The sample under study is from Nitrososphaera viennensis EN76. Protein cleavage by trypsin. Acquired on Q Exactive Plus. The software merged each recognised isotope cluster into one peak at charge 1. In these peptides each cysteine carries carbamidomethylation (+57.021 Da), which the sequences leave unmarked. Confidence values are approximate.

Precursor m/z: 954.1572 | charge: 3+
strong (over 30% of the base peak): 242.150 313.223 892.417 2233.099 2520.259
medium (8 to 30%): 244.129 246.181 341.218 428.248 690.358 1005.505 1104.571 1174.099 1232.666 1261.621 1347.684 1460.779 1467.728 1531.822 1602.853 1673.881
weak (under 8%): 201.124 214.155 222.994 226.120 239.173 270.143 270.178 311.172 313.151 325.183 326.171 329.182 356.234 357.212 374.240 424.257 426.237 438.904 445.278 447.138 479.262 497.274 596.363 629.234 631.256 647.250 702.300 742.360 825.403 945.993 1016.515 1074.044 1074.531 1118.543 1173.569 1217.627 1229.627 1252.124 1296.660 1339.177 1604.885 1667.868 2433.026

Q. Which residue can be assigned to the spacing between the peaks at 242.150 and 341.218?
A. The difference is 99.068, which corresponds to valine (V), residue mass 99.068.

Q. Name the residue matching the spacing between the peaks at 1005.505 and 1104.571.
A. The peaks are 99.066 apart, matching valine (V) with residue mass 99.068.

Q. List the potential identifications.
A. {"ALGVSSISDDELAAALDKVISDNMAQVK": "99%"}

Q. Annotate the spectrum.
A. b3 242.150, y21 2233.099, a4 313.223, y24 2520.259, y8 892.417, y9 1005.505, y14 1531.822, y10 1104.571, y12 1347.684, b4 341.218, y6 690.358, int(DK) 244.129, y15 1602.853, y13 1460.779, y2 246.181, b5 428.248, y11 1232.666, y16 1673.881, int(SDDE) 447.138, y4 445.278, y3-17 357.212, y24-17^2+ 1252.124, y3 374.240, b6-18 497.274, a3 214.155, int(SI) 201.124

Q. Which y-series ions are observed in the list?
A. y2, y3, y4, y6, y8, y9, y10, y11, y12, y13, y14, y15, y16, y21 and y24.

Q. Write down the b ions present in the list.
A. b3, b4 and b5.

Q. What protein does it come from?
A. Glutamyl-tRNA(Gln) amidotransferase subunit E (gatE, A0A060HG15), residues 579 to 606.

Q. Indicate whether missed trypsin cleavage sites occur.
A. 1 skipped, after K18.